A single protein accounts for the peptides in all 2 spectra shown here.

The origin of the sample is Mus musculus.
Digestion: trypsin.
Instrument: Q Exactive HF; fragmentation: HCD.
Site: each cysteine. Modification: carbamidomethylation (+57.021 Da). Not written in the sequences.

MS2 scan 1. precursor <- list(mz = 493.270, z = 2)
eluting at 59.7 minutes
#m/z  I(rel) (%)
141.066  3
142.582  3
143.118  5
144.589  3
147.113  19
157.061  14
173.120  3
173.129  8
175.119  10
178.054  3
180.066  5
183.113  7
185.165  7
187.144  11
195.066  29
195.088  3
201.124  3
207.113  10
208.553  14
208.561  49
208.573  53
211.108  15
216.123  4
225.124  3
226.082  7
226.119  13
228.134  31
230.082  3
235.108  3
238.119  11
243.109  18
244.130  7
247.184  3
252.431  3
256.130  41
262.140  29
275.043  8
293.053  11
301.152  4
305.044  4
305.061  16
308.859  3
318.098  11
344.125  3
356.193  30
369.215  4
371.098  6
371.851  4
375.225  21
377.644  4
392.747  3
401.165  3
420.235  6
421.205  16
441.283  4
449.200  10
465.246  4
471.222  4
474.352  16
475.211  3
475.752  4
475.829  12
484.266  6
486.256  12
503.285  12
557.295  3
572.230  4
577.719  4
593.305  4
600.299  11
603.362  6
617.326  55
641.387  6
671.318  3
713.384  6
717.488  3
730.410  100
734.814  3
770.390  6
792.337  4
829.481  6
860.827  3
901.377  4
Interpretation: [+27.9949]-QVLNQIDK
Chance of being right: 90%
Not ruled out: none close
Explained peaks: y6 = 730.410, y5 = 617.326, b2 = 256.130, a2 = 228.134, int. LNQ = 356.193, y2 = 262.140, y3 = 375.225, y1 = 147.113, int. NQ = 243.109, b1 = 157.061, y4-NH3 = 486.256, y4 = 503.285, y5-NH3 = 600.299, b2-H2O = 238.119, y2-H2O = 244.130, y6-NH3 = 713.384, precursor-H2O^2+ = 484.266, y7 = 829.481, b5-H2O = 593.305, b4-H2O = 465.246, b3 = 369.215, int. NQID = 471.222

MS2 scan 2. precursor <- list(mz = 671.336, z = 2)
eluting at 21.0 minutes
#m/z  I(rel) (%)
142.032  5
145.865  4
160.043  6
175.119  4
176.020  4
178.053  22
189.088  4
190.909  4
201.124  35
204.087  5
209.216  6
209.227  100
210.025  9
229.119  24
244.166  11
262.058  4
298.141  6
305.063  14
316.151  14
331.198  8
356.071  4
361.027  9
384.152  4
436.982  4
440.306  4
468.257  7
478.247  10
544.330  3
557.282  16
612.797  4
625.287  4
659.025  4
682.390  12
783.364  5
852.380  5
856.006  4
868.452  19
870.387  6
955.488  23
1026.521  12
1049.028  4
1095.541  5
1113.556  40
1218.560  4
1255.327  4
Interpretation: VESASGETLHSPK
Chance of being right: 99%
Not ruled out: none close
Explained peaks: y11 = 1113.556, a2 = 201.124, b2 = 229.119, y9 = 955.488, y8 = 868.452, y11^2+ = 557.282, b3 = 316.151, y6 = 682.390, y10 = 1026.521, y2 = 244.166, y9^2+ = 478.247, y3 = 331.198, y4 = 468.257, b3-H2O = 298.141, y11-H2O = 1095.541, y12-H2O^2+ = 612.797

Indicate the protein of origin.
Alpha-2-HS-glycoprotein (Ahsg, P29699).

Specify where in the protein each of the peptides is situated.
QVLNQIDK (58-65), VESASGETLHSPK (310-322).

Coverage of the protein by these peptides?
The peptides include 21 of the 345 residues of the protein (6%).